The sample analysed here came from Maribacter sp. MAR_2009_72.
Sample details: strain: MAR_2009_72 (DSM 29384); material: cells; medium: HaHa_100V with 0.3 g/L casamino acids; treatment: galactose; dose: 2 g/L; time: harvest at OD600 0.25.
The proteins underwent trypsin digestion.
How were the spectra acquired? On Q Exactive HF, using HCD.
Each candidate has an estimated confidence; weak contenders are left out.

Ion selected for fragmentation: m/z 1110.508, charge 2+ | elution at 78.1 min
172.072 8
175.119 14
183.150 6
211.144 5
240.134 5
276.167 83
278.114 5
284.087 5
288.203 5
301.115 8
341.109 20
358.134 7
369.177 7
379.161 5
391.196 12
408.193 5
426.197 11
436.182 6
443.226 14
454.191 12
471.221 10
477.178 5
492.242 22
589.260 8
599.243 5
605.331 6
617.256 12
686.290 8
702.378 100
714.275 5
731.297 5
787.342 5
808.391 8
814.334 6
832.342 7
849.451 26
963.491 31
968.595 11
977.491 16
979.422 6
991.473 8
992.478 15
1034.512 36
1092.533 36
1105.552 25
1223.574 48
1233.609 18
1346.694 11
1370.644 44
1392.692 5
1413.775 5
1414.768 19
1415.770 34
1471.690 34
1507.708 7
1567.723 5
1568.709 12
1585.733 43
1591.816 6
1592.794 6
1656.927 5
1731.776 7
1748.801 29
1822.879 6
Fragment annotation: 175.119: y1 +R; 276.167: y2 +T; 391.196: y3 +D; 492.242: y4 +T; 605.331: y5 +I; 702.378: y6 +P; 849.451: y7 +F; 963.491: y8 +N; 1092.533: y9 +E; 1223.574: y10 +M; 1370.644: y11 +F; 1471.690: y12 +T; 1585.733: y13 +N; 1748.801: y14 +Y; 172.072: b2 +GN; 301.115: b3 +E; 358.134: b4 +G; 471.221: b5 +L; 1567.723: y13-H2O; 1568.709: y13-NH3; 1731.776: y14-NH3; 284.087: b3-NH3; 341.109: b4-NH3; 454.191: b5-NH3; 617.256: b6-NH3; 731.297: b7-NH3; 832.342: b8-NH3; 979.422: b9-NH3; 443.226: a5; 183.150: internal PI-CO; 211.144: internal PI; 278.114: internal YN; 379.161: internal YNT
Likeliest peptide: GNEGLYNTFMENFPITDTR isolated at M+1, probability 90%
Elemental formula: C97H143N25O33S | Intensity explained: 68% | Backbone bonds with an ion: 17 of 18 | Measured neutral mass: 2219.001 Da (M+1 peak) | Order not fixed by the main ion series: G1-N2